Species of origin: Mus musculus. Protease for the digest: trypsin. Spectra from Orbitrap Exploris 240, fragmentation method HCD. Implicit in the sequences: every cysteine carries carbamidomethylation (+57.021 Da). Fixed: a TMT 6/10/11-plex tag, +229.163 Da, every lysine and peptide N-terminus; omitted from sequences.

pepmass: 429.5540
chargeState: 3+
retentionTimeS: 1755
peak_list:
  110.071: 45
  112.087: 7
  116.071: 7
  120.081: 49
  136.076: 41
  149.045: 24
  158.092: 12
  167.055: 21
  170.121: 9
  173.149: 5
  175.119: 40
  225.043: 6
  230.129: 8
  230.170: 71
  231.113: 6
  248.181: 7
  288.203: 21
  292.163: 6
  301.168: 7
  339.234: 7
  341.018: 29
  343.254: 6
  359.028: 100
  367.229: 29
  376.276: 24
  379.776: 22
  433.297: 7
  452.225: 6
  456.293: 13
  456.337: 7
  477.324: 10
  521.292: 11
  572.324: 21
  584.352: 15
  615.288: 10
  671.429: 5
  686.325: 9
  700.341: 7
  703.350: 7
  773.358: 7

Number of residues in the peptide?
It contains 8 residues.

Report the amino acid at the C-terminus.
The residue is arginine (R).

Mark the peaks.
110.071	imm H
112.087	imm R-NH3
120.081	imm F
136.076	imm Y
158.092	y1-NH3
175.119	y1
230.170	whole tag
292.163	b3-H2O^2
301.168	b3^2
339.234	a1
367.229	b1
452.225	y3
615.288	y4
686.325	y5
773.358	y6

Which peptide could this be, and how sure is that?
HFSAYNYR
Assignment confidence: confident, 99%

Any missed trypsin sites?
No.

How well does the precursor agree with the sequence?
Computed m/z 429.5542, giving -0.4 ppm error.

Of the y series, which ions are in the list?
y1, y3, y4, y5 and y6.

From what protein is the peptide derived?
LYR motif-containing protein 4 (Lyrm4, Q8K215), residues 22 to 29.